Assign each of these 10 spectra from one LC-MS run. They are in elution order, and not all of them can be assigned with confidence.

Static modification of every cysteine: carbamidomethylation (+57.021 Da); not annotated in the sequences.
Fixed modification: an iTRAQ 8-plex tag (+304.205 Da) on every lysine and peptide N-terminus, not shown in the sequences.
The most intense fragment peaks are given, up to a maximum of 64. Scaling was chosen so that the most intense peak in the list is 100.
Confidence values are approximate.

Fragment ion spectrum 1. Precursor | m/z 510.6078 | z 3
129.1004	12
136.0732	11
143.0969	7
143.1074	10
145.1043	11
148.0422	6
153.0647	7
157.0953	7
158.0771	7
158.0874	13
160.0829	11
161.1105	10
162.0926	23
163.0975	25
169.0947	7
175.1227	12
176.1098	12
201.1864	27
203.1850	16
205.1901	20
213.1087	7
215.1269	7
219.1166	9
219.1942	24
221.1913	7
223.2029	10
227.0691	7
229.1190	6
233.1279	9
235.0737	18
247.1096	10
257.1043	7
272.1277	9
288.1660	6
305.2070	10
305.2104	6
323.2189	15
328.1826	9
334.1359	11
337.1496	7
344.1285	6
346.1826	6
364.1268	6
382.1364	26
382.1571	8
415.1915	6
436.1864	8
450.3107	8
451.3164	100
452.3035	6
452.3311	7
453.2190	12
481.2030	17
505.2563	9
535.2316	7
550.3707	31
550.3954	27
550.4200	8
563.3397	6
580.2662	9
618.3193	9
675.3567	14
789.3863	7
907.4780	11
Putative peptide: unknown

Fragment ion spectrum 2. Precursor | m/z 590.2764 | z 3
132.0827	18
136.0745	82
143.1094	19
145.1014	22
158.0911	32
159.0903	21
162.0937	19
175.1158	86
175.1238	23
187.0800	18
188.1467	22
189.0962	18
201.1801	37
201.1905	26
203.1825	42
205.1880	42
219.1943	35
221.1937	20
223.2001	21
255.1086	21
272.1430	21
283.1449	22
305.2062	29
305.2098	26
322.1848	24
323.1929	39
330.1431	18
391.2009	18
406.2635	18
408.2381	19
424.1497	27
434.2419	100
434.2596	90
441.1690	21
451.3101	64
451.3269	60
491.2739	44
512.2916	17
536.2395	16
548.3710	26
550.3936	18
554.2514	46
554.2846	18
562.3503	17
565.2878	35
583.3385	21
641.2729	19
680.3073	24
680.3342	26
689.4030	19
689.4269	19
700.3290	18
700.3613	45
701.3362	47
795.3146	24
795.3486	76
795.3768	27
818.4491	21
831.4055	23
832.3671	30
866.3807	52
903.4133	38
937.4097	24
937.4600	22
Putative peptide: not identified

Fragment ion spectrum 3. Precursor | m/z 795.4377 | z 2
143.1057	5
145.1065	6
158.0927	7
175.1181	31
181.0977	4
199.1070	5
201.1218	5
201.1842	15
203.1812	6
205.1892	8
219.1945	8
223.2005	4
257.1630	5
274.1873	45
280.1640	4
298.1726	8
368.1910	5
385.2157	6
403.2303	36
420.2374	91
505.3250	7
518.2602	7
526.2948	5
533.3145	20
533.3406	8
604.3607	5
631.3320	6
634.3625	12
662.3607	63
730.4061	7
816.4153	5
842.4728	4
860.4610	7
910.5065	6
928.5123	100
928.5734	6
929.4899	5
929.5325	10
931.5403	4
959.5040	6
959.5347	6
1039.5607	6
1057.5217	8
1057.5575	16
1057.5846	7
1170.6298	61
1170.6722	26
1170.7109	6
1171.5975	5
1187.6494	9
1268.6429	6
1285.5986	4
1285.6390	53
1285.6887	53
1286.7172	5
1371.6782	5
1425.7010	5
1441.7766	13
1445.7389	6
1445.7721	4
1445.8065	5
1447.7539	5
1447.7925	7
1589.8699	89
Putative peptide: not identified

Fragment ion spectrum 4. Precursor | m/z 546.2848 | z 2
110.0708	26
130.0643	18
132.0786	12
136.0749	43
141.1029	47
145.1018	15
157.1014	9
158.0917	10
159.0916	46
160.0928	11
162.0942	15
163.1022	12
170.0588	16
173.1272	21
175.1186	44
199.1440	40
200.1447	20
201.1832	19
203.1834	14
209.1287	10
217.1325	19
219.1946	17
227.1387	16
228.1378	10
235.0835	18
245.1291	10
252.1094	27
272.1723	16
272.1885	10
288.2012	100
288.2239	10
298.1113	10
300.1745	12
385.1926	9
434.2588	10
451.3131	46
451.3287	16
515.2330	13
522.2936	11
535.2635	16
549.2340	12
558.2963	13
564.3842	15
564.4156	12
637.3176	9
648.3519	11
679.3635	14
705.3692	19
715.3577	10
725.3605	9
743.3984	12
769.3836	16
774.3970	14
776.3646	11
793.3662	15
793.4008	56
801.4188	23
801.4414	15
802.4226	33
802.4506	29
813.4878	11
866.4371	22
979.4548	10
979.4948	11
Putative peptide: DDLGPDR
Reliability: 55%
Competing matches: none found
Annotated peaks:
mz,ion
175.12,y1
535.26,b2
648.35,b3
705.37,b4
802.42,b5
158.09,y1-NH3

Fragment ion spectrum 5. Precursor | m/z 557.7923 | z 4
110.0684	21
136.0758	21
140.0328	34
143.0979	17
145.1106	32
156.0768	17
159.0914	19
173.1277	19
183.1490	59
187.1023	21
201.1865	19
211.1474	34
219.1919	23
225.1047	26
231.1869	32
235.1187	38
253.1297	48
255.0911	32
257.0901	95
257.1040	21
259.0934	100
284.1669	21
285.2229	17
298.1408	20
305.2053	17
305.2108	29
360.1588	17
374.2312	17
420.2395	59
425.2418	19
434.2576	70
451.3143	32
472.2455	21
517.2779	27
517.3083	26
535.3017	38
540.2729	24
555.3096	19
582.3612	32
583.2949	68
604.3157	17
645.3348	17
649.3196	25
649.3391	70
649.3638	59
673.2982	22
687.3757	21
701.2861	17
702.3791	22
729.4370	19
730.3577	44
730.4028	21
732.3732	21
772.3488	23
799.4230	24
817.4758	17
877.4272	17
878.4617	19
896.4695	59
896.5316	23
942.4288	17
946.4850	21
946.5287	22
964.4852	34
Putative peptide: no reliable match

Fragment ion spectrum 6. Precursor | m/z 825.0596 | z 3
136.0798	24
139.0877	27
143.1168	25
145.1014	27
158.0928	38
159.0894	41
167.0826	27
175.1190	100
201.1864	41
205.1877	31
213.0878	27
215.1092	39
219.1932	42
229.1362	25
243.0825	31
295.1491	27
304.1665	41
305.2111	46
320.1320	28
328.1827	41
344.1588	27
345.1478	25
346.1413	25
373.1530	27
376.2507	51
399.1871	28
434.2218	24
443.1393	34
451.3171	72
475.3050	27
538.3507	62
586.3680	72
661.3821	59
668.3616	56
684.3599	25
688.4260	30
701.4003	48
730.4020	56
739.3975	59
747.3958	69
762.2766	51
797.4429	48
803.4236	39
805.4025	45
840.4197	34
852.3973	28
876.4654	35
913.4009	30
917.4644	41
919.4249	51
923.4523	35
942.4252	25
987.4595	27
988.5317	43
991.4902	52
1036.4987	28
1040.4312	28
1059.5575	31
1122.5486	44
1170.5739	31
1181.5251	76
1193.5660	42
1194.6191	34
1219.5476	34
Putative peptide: FTDAPDDDVAMDEPSLQFR
Reliability: 90%
Competing matches: none found
Annotated peaks:
mz,ion
175.12,y1
876.47,y7
991.49,y8
1122.55,y9
1193.57,y10
668.36,b3
739.40,b4
1181.53,b8
158.09,y1-NH3
730.40,y6-NH3

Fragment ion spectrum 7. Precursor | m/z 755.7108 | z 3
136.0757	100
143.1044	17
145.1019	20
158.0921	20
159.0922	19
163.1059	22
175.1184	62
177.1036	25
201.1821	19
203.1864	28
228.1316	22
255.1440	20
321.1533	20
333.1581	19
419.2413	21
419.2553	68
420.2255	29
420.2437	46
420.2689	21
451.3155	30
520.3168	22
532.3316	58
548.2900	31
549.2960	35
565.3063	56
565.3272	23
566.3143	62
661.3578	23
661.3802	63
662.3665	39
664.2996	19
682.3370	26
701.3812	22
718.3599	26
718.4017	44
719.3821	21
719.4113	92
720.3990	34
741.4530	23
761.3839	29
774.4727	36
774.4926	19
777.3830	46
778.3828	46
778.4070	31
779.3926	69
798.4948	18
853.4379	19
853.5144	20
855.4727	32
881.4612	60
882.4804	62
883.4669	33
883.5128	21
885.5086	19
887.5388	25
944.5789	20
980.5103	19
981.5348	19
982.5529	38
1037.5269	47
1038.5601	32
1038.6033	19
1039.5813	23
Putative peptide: none found

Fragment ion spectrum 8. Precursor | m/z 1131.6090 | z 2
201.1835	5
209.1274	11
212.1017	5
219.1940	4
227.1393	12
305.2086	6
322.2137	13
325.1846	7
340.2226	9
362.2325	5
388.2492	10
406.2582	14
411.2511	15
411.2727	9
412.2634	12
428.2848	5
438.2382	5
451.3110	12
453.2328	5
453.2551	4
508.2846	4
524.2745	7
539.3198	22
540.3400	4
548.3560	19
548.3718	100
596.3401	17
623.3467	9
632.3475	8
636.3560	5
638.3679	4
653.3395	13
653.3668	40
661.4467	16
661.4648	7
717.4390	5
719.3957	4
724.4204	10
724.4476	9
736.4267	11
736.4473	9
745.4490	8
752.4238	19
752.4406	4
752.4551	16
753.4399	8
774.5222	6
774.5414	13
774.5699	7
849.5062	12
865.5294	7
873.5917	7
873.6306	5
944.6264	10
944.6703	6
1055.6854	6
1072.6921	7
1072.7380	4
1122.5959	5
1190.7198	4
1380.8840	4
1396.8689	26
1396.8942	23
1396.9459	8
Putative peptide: TPEIPMTEAVEAVAMVGGR
Reliability: 35%
Competing matches: CM[+15.9949]AADTQLGGYLLPK (confidence 15%)
The evidence is split between these peptides.
Annotated peaks (best match):
mz,ion
406.26,b1
632.35,b3
745.45,b4
1122.60,prec-H2O++

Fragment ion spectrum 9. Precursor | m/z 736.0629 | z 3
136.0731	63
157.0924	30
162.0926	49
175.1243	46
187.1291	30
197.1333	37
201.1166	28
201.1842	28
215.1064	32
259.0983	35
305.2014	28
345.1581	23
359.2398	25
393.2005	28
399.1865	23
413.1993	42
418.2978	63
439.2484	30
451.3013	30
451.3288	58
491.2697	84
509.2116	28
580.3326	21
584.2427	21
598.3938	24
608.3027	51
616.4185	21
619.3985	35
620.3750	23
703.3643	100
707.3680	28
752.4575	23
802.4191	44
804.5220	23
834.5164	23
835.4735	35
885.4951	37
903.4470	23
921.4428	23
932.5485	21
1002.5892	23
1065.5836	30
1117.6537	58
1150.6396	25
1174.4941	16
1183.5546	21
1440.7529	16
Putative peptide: no confident match

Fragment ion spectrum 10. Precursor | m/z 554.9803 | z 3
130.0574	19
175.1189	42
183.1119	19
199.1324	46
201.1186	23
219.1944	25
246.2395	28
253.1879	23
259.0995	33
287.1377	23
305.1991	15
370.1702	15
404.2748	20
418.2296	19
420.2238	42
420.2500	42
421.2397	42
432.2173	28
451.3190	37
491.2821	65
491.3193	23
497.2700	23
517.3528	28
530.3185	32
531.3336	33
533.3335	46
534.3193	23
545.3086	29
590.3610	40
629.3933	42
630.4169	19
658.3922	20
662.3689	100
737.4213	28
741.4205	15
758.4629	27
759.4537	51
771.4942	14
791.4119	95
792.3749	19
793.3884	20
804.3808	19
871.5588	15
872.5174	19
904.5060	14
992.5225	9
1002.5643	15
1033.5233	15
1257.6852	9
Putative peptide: unassigned

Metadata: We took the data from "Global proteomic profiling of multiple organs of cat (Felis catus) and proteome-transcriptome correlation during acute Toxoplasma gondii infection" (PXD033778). The sample was taken from Felis catus. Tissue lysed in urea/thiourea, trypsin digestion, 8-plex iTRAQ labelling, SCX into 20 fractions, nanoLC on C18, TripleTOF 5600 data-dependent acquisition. Conditions of this sample: time: 7 days post-infection. The digest was prepared with trypsin. The experiment used TripleTOF 5600 as its mass spectrometer.